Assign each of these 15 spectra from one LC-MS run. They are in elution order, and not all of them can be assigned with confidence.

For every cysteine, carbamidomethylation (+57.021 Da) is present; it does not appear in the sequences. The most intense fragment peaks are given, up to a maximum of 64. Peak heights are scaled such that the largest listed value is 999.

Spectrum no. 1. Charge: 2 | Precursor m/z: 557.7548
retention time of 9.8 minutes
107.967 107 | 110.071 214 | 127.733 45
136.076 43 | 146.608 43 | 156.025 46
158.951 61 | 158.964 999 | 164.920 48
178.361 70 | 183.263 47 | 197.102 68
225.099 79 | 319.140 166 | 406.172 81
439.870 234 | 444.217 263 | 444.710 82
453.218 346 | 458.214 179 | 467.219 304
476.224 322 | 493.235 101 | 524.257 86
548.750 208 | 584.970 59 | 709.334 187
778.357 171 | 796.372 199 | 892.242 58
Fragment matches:
467.219  b8(2+)
110.071  Imm-H
548.750  p-H2O(2+)
796.372  b7
709.334  b6
458.214  b8-H2O(2+)
778.357  b7-H2O
319.140  y2
493.235  y8(2+)
524.257  b4
406.172  y3
136.076  Imm-Y
Best candidate: ERTHGQSHY
Reliability: 99%
Matched intensity: 39%; Protein's organism: Homo sapiens

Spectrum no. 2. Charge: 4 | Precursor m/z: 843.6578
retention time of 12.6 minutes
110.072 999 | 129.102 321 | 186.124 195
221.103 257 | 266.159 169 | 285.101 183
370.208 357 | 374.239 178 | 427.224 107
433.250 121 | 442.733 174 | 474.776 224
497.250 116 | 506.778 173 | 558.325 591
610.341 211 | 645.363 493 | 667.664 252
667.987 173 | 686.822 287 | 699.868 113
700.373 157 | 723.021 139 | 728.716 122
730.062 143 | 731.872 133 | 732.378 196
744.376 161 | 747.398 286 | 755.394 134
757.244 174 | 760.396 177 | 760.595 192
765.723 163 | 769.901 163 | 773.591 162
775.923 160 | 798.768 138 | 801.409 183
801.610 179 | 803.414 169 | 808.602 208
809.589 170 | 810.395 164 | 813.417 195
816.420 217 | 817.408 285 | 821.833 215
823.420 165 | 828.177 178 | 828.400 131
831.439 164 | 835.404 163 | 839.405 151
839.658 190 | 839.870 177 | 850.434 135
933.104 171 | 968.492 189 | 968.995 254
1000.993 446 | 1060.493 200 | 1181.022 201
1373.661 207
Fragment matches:
110.072  Imm-H
558.325  y6
645.363  y7
370.208  PSGK internal
686.822  y14(2+)
747.398  b6
817.408  y9
221.103  b2-CH4SO
610.341  b5
1060.493  y11
732.378  b13(2+) iso1
839.658  p-NH3(4+) iso1
285.101  b2
374.239  y4
760.396  y8
442.733  b7(2+)
506.778  b8(2+)
839.405  p-NH3(4+)
731.872  b13(2+)
497.250  b4
Best candidate: HM(ox)IVIHHKGGQAHHGTQNPSQDQGN(deam)SPSGKGL
Reliability: 65%
Next best: HM(ox)IVIHHKGGQAHHGTQNPSQDQ(deam)GNSPSGKGL (confidence 15%)
The fragments leave the site open.

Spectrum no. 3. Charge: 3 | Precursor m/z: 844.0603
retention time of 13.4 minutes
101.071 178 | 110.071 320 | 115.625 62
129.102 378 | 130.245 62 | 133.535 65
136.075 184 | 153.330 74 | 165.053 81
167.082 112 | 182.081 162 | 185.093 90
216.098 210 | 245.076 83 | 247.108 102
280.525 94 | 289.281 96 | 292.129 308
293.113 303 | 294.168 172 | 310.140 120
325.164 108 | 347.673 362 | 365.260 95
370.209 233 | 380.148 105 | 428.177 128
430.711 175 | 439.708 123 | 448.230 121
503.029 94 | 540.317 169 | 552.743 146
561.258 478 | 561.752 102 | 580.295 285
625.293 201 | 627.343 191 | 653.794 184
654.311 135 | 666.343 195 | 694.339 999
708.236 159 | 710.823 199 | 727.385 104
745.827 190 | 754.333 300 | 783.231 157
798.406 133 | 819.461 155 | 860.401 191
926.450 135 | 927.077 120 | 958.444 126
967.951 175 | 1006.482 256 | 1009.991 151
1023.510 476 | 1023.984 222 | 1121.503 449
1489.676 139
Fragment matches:
694.339  b6
561.258  b10(2+)
1023.510  y10
1121.503  b10
347.673  b6(2+)
110.071  Imm-H
292.129  y2-H2O
293.113  y2-NH3
754.333  b14(2+)
580.295  b5
1006.482  b9
370.209  PSGK internal
1023.984  b20(2+)
216.098  SQ internal
625.293  b11(2+)
710.823  b13(2+)
666.343  a6
860.401  b8-H2O
745.827  b14-NH3(2+)
653.794  b12(2+)
136.075  Imm-Y
101.071  Imm-Q
430.711  b8-H2O(2+)
294.168  b2
540.317  PSGKGI internal
182.081  y1
552.743  b10-NH3(2+)
1489.676  b14-H2O
654.311  y6
926.450  y9
428.177  PSQD internal
958.444  b19-H2O(2+)
439.708  b8(2+)
310.140  y2
167.082  PS-H2O internal
380.148  y3-NH3
185.093  PS internal
Best candidate: HRGTQNPSQDQGNSPSGKGISSQY
Reliability: 99%
Matched intensity: 75%; Protein's organism: Homo sapiens; Peptide ends: one end was not made by the enzyme

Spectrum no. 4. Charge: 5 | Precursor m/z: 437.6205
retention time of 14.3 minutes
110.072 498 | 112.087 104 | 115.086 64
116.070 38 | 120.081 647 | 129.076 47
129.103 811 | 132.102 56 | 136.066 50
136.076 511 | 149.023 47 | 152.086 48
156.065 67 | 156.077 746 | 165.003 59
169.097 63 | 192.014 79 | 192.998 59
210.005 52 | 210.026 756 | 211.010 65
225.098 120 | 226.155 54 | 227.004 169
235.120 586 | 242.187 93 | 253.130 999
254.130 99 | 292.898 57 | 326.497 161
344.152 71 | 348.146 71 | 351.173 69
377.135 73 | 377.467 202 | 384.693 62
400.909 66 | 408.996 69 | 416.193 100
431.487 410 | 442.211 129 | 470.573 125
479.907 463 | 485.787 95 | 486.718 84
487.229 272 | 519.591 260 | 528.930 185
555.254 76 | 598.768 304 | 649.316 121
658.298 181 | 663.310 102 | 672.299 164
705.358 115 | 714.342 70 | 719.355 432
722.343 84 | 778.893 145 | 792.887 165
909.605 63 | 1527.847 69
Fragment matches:
253.130  y2
156.077  y1
120.081  Imm-F
235.120  y2-H2O
136.076  Imm-Y
110.072  Imm-H
479.907  b12(3+)
719.355  b12(2+)
487.229  y4
528.930  b13(3+)
792.887  b13(2+)
225.098  SH internal
112.087  Imm-R-NH3
416.193  y3
242.187  b2
Best candidate: LKSHHGEHERPEFIAYPH
Reliability: 90%
Matched intensity: 49%; Protein's organism: Homo sapiens; Peptide ends: one end was not made by the enzyme

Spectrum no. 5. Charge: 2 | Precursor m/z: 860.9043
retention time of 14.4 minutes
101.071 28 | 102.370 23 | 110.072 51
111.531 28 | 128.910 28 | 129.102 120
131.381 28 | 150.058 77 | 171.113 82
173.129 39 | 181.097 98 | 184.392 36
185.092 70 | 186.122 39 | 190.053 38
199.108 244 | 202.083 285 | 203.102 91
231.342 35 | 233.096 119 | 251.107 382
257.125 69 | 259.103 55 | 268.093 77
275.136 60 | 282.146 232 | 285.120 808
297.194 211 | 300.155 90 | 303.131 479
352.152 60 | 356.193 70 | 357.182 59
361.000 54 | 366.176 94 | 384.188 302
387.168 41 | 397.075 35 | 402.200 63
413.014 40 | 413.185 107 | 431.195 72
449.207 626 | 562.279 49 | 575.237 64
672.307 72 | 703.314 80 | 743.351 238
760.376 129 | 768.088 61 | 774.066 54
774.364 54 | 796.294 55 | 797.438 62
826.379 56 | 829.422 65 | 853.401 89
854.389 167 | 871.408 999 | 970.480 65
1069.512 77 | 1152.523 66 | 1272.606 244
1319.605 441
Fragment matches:
285.120  b3-H2O
449.207  y4
303.131  b3
1319.605  y12
251.107  y2
384.188  b4-H2O
202.083  b2
1272.606  b12
199.108  PT internal
282.146  PTT-H2O internal
297.194  PAK internal
760.376  y14(2+)
233.096  y2-H2O
181.097  PT-H2O internal
203.102  TT internal
300.155  PTT internal
171.113  PT-CO internal
150.058  y1
431.195  y4-H2O
185.092  TT-H2O internal
402.200  b4
352.152  y3
275.136  a3
101.071  Imm-Q
Best candidate: SNTVPAKSCQAQPTTM
Reliability: 90%
Matched intensity: 60%; Protein's organism: Bos taurus; Peptide ends: one end was not made by the enzyme

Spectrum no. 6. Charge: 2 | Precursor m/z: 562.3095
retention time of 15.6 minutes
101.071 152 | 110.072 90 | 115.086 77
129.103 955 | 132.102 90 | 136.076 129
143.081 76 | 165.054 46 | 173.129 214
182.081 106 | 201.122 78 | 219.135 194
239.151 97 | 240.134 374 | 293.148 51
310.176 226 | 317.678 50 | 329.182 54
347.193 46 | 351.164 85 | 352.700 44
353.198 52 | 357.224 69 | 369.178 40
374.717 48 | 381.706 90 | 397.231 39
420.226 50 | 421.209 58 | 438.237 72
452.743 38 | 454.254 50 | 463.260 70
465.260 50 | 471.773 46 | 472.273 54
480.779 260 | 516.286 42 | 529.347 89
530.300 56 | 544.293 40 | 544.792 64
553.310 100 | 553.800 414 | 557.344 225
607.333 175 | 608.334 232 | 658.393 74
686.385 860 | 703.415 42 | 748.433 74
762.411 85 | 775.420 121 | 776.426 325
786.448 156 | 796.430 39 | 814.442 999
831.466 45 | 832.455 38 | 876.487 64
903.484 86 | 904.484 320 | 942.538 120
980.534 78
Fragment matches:
814.442  b7
686.385  b6
553.800  p-NH3(2+)
310.176  y2
557.344  b5
173.129  a2
786.448  a7
101.071  Imm-Q
136.076  Imm-Y
942.538  b8
182.081  y1
529.347  a5
201.122  b2
658.393  a6
438.237  y3
463.260  b8-NH3(2+)
357.224  b3
421.209  y3-NH3
472.273  b8(2+) iso1
293.148  y2-NH3
420.226  y3-H2O
471.773  b8(2+)
796.430  b7-H2O
Best candidate: SLRSIEQKY
Reliability: 99%
Matched intensity: 47%; Protein's organism: Homo sapiens; Peptide ends: one end was not made by the enzyme

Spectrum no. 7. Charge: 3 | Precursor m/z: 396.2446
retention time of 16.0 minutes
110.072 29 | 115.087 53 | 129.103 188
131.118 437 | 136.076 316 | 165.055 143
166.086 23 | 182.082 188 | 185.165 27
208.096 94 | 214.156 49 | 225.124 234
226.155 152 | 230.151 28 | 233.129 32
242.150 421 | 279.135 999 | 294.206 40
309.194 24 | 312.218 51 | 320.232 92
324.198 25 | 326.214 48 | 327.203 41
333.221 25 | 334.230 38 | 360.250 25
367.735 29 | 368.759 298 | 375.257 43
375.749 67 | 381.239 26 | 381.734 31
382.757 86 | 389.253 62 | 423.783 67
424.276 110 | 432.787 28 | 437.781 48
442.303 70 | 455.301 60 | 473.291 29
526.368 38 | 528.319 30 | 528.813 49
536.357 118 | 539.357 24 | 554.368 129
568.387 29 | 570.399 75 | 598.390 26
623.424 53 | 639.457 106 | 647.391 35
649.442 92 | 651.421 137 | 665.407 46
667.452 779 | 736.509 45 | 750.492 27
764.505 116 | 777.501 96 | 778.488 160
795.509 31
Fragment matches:
279.135  y2
667.452  PKTKVI internal
242.150  b2
136.076  Imm-Y
225.124  b2-NH3
182.082  y1
778.488  b7-NH3
554.368  PKTKV internal
777.501  b7-H2O
442.303  TKVI internal
389.253  b7-H2O(2+)
455.301  PKTK internal
214.156  a2
528.813  y9-NH3(2+)
327.203  PKT internal
795.509  b7
528.319  y9-H2O(2+)
473.291  y8(2+)
309.194  PKT-H2O internal
Best candidate: IQPKTKVIPY
Reliability: 85%
Matched intensity: 53%; Protein's organism: Bos taurus

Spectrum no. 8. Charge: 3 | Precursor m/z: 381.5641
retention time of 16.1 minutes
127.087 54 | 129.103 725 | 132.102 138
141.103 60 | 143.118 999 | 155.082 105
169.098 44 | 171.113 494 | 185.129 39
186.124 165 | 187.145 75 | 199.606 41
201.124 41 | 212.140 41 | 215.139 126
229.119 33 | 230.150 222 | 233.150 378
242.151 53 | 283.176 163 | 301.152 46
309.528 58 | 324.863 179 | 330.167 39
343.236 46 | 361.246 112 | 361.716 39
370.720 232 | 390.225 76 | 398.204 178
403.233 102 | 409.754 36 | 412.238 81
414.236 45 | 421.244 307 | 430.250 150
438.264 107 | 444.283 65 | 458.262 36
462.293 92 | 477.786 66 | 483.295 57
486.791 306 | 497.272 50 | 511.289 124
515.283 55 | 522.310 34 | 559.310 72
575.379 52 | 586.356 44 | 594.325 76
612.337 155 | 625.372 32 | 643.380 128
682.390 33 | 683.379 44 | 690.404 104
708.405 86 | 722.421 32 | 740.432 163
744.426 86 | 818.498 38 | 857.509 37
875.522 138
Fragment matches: no assignments
Best candidate: unknown

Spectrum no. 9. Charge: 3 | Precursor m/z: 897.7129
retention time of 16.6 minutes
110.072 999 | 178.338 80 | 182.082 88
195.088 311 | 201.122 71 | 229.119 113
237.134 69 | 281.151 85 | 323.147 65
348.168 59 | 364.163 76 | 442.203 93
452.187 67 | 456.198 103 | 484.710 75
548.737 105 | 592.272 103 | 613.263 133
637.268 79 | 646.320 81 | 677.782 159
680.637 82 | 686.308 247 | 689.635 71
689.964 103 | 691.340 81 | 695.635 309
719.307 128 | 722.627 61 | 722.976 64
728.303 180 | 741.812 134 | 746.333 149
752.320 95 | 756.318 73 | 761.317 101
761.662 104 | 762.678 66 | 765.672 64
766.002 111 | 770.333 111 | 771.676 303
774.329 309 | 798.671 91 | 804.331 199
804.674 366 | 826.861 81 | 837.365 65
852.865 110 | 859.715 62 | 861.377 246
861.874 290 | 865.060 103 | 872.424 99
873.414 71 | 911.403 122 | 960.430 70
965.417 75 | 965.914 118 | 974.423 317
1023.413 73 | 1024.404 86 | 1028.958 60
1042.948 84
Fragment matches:
110.072  Imm-H
974.423  b18-H3PO4(2+)
195.088  b2
774.329  b7
861.874  b16-H3PO4(2+) iso1
861.377  b16-H3PO4(2+)
677.782  b12(2+)
746.333  a7
741.812  b13(2+)
613.263  b11(2+)
229.119  VE internal
770.333  b14(2+)
548.737  b10(2+)
456.198  b8(2+)
865.060  p-H3PO4(3+)
592.272  PEHVE internal
761.317  b14-H2O(2+)
872.424  y7
182.082  y1
281.151  y2
1042.948  b19-H3PO4(2+)
691.340  PEHVEV internal
826.861  b15(2+)
646.320  y5
637.268  b6
364.163  PEH internal
484.710  b9(2+)
756.318  b7-H2O
1023.413  b18(2+)
201.122  VE-CO internal
237.134  HV internal
452.187  b4
323.147  b3
Best candidate: HGQEQGHHGQEEQGLS(ph)PEHVEVY
Reliability: 98%
Matched intensity: 58%; Protein's organism: Homo sapiens

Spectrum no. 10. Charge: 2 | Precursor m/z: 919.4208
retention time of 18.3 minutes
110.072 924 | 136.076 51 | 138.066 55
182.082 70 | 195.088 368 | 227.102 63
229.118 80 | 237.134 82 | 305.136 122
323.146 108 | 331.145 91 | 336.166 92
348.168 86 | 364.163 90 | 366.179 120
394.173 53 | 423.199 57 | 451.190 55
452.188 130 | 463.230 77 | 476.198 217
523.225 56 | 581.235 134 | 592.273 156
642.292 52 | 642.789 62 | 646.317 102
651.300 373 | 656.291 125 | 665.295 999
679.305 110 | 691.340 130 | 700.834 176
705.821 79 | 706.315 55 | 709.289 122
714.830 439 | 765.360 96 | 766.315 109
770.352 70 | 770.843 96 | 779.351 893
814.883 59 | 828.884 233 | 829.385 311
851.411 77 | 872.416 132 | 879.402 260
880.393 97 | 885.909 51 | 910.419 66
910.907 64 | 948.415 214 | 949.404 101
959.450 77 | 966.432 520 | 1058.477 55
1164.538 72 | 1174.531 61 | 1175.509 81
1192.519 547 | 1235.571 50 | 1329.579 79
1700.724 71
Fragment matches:
665.295  b12(2+)
110.072  Imm-H
779.351  b14(2+)
1192.519  b11
966.432  b9
714.830  b13(2+)
195.088  b2
829.385  b15(2+) iso1
879.402  b8
828.884  b15(2+)
948.415  b9-H2O
592.273  PEHVE internal
581.235  b5
872.416  y7
691.340  PEHVEV internal
452.188  b4
656.291  b12-H2O(2+)
709.289  b6
305.136  b3-H2O
366.179  EHV internal
766.315  b7
323.146  b3
646.317  y5
949.404  b9-NH3
770.843  b14-NH3(2+)
364.163  PEH internal
348.168  EHV-H2O internal
237.134  HV internal
1175.509  b11-NH3
229.118  VE internal
705.821  b13-H2O(2+)
1329.579  b12
959.450  y8
463.230  PEHV internal
770.352  b14-H2O(2+)
182.082  y1
910.419  p-H2O(2+)
910.907  p-NH3(2+)
227.102  PE internal
1174.531  b11-H2O
706.315  b13-NH3(2+)
136.076  Imm-Y
Best candidate: HGQEEQGLSPEHVEVY
Reliability: 99%
Matched intensity: 81%; Protein's organism: Homo sapiens; Peptide ends: one end was not made by the enzyme

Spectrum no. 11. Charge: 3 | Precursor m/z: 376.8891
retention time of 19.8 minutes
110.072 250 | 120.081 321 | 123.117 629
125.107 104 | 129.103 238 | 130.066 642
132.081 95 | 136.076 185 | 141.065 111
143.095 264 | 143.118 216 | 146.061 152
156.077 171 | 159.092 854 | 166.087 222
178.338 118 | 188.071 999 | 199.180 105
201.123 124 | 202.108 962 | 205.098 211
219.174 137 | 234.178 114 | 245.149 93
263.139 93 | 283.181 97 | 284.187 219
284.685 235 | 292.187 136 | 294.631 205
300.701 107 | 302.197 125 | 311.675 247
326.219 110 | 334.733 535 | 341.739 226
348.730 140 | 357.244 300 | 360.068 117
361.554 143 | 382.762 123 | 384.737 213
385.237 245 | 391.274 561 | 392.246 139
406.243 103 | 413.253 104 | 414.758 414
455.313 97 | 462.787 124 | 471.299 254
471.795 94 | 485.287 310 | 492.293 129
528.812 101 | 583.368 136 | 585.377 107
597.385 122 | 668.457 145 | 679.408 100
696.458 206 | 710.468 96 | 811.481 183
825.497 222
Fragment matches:
159.092  Imm-W
143.118  a2
205.098  y1
696.458  b6
668.457  a6
348.730  b6(2+)
292.187  b5(2+)
583.368  b5
462.787  b8(2+)
455.313  b4
283.181  b5-H2O(2+)
Best candidate: VARKQLLDW
Reliability: 75%

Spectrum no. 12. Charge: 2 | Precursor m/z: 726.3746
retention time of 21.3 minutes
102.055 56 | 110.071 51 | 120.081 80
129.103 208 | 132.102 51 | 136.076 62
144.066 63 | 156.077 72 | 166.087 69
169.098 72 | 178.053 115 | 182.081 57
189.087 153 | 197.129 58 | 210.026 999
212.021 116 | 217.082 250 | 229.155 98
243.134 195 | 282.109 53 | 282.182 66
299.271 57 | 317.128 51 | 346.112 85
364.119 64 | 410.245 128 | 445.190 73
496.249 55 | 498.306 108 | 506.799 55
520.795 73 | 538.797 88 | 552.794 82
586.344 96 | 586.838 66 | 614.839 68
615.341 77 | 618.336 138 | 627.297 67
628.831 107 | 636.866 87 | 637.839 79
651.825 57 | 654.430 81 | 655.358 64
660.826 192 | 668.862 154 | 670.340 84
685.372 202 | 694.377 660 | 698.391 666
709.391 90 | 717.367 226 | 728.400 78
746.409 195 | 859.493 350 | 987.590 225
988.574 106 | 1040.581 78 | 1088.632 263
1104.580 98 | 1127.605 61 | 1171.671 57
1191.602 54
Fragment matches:
694.377  p-CH4SO(2+)
859.493  y7
1088.632  y9
217.082  b2
717.367  p-H2O(2+)
987.590  y8
746.409  y6
243.134  y2-H2O
660.826  b11(2+)
668.862  y11(2+)
189.087  a2
618.336  y10(2+)
1104.580  b9
636.866  y11-CH4SO(2+)
346.112  b3-H2O
552.794  b9(2+)
728.400  y6-H2O
1040.581  b9-CH4SO
364.119  b3
1127.605  b10-CH4SO
1171.671  y10-CH4SO
651.825  b11-H2O(2+)
102.055  Imm-E
496.249  b8(2+)
1191.602  b10
132.102  y1
Best candidate: DTM(ox)TKLRELSEL
Reliability: 99%
Matched intensity: 46%; Protein's organism: Homo sapiens; Peptide ends: one end was not made by the enzyme

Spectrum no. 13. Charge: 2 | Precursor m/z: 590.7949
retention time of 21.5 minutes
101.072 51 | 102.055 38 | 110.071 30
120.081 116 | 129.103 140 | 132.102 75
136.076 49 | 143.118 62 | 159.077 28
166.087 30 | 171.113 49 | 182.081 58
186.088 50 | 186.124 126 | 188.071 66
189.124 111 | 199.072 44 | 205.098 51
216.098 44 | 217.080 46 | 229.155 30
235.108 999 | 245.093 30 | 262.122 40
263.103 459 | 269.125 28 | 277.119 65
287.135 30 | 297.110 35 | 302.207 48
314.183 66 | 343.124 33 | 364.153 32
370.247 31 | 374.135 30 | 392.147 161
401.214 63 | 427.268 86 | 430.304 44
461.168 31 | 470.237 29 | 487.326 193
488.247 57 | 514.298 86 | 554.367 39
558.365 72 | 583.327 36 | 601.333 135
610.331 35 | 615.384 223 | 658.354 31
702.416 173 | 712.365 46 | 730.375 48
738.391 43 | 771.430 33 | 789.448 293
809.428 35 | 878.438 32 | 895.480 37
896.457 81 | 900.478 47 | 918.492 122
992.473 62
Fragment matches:
235.108  a2
263.103  b2
789.448  y9
615.384  y7
487.326  y5
702.416  y8
392.147  b3
186.124  GK internal
918.492  y10
120.081  Imm-F
189.124  y2
132.102  y1
558.365  y6
314.183  GAGK internal
277.119  FE internal
992.473  b10
186.088  GAG internal
171.113  y2-H2O
302.207  y3
900.478  y10-H2O
430.304  y4
216.098  SGA internal
102.055  Imm-E
364.153  a3
461.168  b4-H2O
370.247  AGKI internal
374.135  b3-H2O
245.093  b2-H2O
Best candidate: DFESSGAGKIGL
Reliability: 99%
Matched intensity: 68%; Protein's organism: Homo sapiens; Peptide ends: one end was not made by the enzyme

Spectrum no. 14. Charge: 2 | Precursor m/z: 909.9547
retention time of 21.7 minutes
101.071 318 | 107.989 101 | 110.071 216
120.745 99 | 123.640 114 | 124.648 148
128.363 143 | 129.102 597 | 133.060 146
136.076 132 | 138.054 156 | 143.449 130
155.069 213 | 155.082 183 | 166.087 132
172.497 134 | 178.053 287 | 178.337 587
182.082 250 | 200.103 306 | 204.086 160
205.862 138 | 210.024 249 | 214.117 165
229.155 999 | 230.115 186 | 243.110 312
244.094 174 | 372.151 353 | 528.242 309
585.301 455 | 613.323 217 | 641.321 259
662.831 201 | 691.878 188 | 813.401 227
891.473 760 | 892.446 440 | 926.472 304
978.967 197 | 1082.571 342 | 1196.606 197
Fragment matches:
585.301  b5
372.151  NQE internal
1082.571  b10
101.071  Imm-Q
200.103  b2
926.472  b8
182.082  y1
813.401  b7
662.831  b12(2+)
1196.606  b11
136.076  Imm-Y
Best candidate: AQQKEPMIGVNQELAY
Reliability: 99%
Matched intensity: 27%; Protein's organism: Bos taurus; Peptide ends: one end was not made by the enzyme

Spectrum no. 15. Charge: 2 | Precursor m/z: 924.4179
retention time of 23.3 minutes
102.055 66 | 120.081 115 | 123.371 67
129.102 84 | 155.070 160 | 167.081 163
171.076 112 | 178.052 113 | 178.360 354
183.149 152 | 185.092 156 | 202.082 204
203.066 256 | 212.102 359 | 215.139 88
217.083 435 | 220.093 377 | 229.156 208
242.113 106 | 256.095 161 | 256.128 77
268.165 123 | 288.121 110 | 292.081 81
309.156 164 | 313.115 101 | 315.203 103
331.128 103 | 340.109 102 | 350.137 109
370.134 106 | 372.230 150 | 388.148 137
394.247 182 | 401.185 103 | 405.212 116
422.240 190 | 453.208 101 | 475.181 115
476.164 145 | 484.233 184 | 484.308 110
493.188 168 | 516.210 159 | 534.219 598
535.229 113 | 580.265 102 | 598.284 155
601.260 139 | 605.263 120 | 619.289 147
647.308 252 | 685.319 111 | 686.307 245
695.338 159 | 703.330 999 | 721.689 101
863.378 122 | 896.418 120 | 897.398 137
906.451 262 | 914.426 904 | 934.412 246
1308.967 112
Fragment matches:
703.330  y7
914.426  y9
534.219  PSFSD internal
217.083  b2
220.093  y2
212.102  PN internal
203.066  y2-NH3
647.308  PSFSDI internal
934.412  b9
686.307  y7-NH3
202.082  y2-H2O
422.240  IPNP internal
493.188  y5
309.156  PNP internal
167.081  PS-H2O internal
185.092  PS internal
598.284  PIGSEN internal
476.164  y5-NH3
601.260  b6-H2O
388.148  GSEN internal
897.398  y9-NH3
268.165  PIG internal
896.418  y9-H2O
120.081  Imm-F
475.181  y5-H2O
685.319  y7-H2O
288.121  b3
350.137  FSD internal
331.128  y3-H2O
256.128  APS internal
102.055  Imm-E
Best candidate: TDAPSFSDIPNPIGSENS
Reliability: 90%
Matched intensity: 63%; Protein's organism: Bos taurus; Peptide ends: one end was not made by the enzyme

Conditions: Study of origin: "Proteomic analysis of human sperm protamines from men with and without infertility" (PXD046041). Sample species: Homo sapiens. Recorded for this sample: material: sperm; extract: acid-extracted protamines, gel bands of protamine 1 and 2. Peptides were generated by digestion with chymotrypsin. Instrument used: Orbitrap Fusion Lumos.